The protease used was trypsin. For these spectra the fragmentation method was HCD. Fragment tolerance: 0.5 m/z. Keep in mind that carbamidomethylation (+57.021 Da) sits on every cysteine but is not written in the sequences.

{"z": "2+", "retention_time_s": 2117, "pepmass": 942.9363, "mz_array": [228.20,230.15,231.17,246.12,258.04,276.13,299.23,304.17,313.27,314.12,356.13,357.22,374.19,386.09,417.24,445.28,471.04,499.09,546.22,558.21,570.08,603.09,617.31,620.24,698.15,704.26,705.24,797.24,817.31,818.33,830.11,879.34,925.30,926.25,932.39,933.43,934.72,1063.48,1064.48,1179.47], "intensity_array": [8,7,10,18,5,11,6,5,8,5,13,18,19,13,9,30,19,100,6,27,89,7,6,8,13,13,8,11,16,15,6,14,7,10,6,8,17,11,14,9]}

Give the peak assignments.
304.17	y2 +ER
417.24	y3 +I
546.22	y4 +E
617.31	y5 +A
704.26	y6 +S
817.31	y7 +L
932.39	y8 +D
1063.48	y9 +M
879.34	y15²⁺
276.13	b2 +KF
620.24	b5 +TQD
258.04	b2-H2O
603.09	b5-NH3
925.30	a8
934.72	precursor-NH3²⁺

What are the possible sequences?
KFTQDSDMDLSAEIER (very high, 99%)

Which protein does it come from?
Acetyl-coenzyme A carboxylase carboxyl transferase subunit alpha (accA, O34847), residues 23 to 38.

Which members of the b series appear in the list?
b2 and b5.

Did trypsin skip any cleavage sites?
1, after K1.